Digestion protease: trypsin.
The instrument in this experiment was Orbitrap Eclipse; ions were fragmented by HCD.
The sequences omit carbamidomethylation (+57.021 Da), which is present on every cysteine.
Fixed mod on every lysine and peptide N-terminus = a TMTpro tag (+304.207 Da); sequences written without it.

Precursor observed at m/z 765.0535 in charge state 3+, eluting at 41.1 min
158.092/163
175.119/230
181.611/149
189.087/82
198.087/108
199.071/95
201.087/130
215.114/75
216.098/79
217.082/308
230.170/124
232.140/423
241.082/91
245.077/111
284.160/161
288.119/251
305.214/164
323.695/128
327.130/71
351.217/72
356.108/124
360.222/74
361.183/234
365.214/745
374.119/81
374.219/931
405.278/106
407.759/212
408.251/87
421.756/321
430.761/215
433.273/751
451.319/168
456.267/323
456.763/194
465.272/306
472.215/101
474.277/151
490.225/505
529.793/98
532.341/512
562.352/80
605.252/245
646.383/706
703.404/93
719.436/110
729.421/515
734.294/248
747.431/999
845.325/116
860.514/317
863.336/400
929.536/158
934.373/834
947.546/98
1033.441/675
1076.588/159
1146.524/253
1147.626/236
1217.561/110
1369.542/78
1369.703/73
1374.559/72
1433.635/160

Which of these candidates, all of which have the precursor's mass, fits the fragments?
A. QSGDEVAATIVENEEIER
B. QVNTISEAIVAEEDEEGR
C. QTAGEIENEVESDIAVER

B, that is, QVNTISEAIVAEEDEEGR. Matched fragment ions of the b and y series: 2 for A, 20 for B and 2 for C.

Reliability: 0.99
Assigned peaks: y1-NH3 at 158.092, y1 at 175.119, int. SE-CO at 189.087, int. NT-H2O at 198.087, int. SE-H2O at 199.071, int. EA at 201.087, y2-NH3 at 215.114, int. NT at 216.098, int. SE at 217.082, y2 at 232.140, int. ED at 245.077, int. SEA at 288.119, cleaved tag at 305.214, int. EED-H2O at 356.108, y3 at 361.183, int. EED at 374.119, a1 at 405.278, b1 at 433.273, y4-H2O at 472.215, y4 at 490.225, b2 at 532.341, y5 at 605.252, b3 at 646.383, a4 at 719.436, b4-H2O at 729.421, y6 at 734.294, b4 at 747.431, y7-H2O at 845.325, b5 at 860.514, y7 at 863.336, b6-H2O at 929.536, y8 at 934.373, b6 at 947.546, y9 at 1033.441, b7 at 1076.588, y10 at 1146.524, b8 at 1147.626, y11 at 1217.561, y13 at 1433.635